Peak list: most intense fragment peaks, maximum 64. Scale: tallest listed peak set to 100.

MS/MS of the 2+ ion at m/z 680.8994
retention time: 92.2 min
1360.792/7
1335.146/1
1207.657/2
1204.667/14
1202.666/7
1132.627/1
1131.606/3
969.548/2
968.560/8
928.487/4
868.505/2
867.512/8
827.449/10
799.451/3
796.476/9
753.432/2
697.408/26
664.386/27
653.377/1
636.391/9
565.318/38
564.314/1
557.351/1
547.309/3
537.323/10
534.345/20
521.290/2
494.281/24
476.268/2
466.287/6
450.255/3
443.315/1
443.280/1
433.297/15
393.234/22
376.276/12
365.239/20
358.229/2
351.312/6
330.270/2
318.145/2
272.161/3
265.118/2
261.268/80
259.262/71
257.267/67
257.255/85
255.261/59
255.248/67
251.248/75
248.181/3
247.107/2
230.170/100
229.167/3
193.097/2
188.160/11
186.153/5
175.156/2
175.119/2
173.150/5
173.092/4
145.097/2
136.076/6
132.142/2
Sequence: (tmt)-YTAVYTGK(tmt) - firm
PTMs: a TMT 6/10/11-plex tag on the N-terminus and a TMT 6/10/11-plex tag on K8
Error: +2.8 ppm
Explained intensity: 39%
Backbone bonds with an ion: 7 of 7
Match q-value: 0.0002
Taxon: Mytilus galloprovincialis
Matched peaks:
mz,ion
136.076,imm Y
230.170,whole tag
272.161,int(TAV)
365.239,a1
376.276,y1
393.234,b1
433.297,y2
466.287,a2
476.268,b2-H2O
494.281,b2
534.345,y3
537.323,a3
547.309,b3-H2O
565.318,b3
636.391,a4
664.386,b4
697.408,y4
796.476,y5
799.451,a5
827.449,b5
867.512,y6
968.560,y7
1360.792,precursor

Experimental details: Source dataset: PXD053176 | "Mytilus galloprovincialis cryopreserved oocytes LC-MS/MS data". Organism: Mytilus galloprovincialis. Sample conditions: material: oocytes; multiplexed conditions: seawater control, DMSO 1.5 M, ethylene glycol 1.5 M, each cryoprotectant with flash freezing or monitored slow freezing; fraction: 6. The peptides come from proteins digested with trypsin. Measured on LTQ Orbitrap Elite.